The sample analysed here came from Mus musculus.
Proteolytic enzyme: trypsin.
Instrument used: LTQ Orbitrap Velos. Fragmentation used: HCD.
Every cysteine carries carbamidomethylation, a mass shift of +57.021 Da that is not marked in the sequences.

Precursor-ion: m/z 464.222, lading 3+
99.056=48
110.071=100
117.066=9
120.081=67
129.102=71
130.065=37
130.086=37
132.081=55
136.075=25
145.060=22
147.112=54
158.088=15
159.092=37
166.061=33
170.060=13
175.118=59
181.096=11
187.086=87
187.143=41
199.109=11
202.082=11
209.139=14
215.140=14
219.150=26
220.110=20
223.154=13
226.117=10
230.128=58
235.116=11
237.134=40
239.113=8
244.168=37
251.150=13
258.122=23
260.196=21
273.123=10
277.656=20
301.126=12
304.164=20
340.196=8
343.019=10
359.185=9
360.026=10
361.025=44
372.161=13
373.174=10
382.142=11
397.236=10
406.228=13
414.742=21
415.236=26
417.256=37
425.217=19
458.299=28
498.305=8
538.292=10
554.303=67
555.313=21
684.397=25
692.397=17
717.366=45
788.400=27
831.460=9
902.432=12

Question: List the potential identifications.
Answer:
* AWSGSNAYHIER 0.99

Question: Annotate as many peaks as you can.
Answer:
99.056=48 [n/a]
110.071=100 [imm. H]
117.066=9 [n/a]
120.081=67 [n/a]
129.102=71 [n/a]
130.065=37 [n/a]
130.086=37 [n/a]
132.081=55 [n/a]
136.075=25 [imm. Y]
145.060=22 [n/a]
147.112=54 [n/a]
158.088=15 [n/a]
159.092=37 [imm. W]
166.061=33 [n/a]
170.060=13 [n/a]
175.118=59 [y1]
181.096=11 [n/a]
187.086=87 [n/a]
187.143=41 [n/a]
199.109=11 [n/a]
202.082=11 [n/a]
209.139=14 [n/a]
215.140=14 [n/a]
219.150=26 [n/a]
220.110=20 [n/a]
223.154=13 [n/a]
226.117=10 [n/a]
230.128=58 [a2]
235.116=11 [n/a]
237.134=40 [n/a]
239.113=8 [n/a]
244.168=37 [n/a]
251.150=13 [n/a]
258.122=23 [b2]
260.196=21 [n/a]
273.123=10 [n/a]
277.656=20 [y4++]
301.126=12 [n/a]
304.164=20 [y2]
340.196=8 [n/a]
343.019=10 [n/a]
359.185=9 [y5++]
360.026=10 [n/a]
361.025=44 [n/a]
372.161=13 [n/a]
373.174=10 [n/a]
382.142=11 [n/a]
397.236=10 [n/a]
406.228=13 [n/a]
414.742=21 [n/a]
415.236=26 [n/a]
417.256=37 [n/a]
425.217=19 [n/a]
458.299=28 [n/a]
498.305=8 [n/a]
538.292=10 [n/a]
554.303=67 [y4]
555.313=21 [n/a]
684.397=25 [n/a]
692.397=17 [n/a]
717.366=45 [y5]
788.400=27 [y6]
831.460=9 [n/a]
902.432=12 [y7]